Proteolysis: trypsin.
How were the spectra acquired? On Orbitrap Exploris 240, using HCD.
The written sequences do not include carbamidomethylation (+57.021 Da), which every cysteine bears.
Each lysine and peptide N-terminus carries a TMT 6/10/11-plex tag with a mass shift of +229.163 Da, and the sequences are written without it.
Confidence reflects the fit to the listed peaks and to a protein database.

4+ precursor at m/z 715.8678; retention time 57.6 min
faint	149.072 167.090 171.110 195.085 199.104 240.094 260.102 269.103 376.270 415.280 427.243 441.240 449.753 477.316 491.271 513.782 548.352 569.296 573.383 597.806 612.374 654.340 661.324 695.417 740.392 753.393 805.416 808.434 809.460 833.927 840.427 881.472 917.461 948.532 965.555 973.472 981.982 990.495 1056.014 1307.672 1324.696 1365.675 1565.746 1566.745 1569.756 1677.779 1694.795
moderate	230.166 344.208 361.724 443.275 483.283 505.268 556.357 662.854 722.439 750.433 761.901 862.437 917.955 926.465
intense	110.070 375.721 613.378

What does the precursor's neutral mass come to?
Applying (m/z − 1.00728) × 4 yields 2859.442 Da.

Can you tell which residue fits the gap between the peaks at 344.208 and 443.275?
Observed difference: 99.067. Matching residue: valine (V). Residue mass: 99.068.

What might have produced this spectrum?
NVLGHMQQGGSPTPFDRNFATK
Assignment confidence: 99%

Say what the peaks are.
y1: 376.270
y2: 477.316
y3: 548.352
y4: 695.417
y5: 809.460
y6: 965.555
y6 2+: 483.283
y9: 1324.696
y9 2+: 662.854
y11 2+: 761.901
y12 2+: 805.416
y13 2+: 833.927
y14 2+: 862.437
y15 2+: 926.465
y16 2+: 990.495
y17 2+: 1056.014
b1: 344.208
b2: 443.275
b3: 556.357
b4: 613.378
b5: 750.433
b5 2+: 375.721
b6: 881.472
b6 2+: 441.240
b7 2+: 505.268
b8 2+: 569.296
b9 2+: 597.806
y6-NH3: 948.532
y9-NH3: 1307.672
y9-NH3 2+: 654.340
y11-NH3 2+: 753.393
y15-H2O 2+: 917.461
y15-NH3 2+: 917.955
y16-NH3 2+: 981.982
b11-NH3 2+: 661.324
a2: 415.280
a5: 722.439
internal GH-CO: 167.090
internal LG: 171.110
internal GH: 195.085
internal PT: 199.104
internal MQ: 260.102
internal HM: 269.103
imm H: 110.070
tag ion: 230.166

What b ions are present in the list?
b1, b2, b3, b4, b5, b6, b7, b8 and b9.